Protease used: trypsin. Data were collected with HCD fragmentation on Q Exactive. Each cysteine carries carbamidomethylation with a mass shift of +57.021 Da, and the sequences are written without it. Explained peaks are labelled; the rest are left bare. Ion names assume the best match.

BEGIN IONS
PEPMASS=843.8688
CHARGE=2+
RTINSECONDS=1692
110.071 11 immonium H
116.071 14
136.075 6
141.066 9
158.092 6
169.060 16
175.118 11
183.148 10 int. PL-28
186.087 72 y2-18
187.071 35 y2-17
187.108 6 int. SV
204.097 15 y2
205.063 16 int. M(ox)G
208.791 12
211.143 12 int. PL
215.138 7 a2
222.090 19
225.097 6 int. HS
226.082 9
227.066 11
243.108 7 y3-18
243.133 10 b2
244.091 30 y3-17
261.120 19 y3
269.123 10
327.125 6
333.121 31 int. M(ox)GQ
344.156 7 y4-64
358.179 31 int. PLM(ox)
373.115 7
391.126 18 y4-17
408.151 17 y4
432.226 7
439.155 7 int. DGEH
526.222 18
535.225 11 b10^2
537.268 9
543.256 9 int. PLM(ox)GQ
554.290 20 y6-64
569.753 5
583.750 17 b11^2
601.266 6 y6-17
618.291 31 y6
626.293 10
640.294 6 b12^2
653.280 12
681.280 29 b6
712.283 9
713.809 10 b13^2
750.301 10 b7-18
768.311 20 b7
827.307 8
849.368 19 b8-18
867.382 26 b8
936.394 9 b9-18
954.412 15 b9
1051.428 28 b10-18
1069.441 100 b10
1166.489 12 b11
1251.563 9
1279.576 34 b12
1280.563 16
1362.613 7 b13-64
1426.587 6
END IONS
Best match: LEDGEHSVSDPLM(ox)GQG
Reliability: firm
Modified residues: oxidation on M13
Formula: C68H107N19O29S
Explained intensity: 76%
Backbone bonds with an ion: 10 of 15
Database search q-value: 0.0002
Neutral mass: 1685.723 Da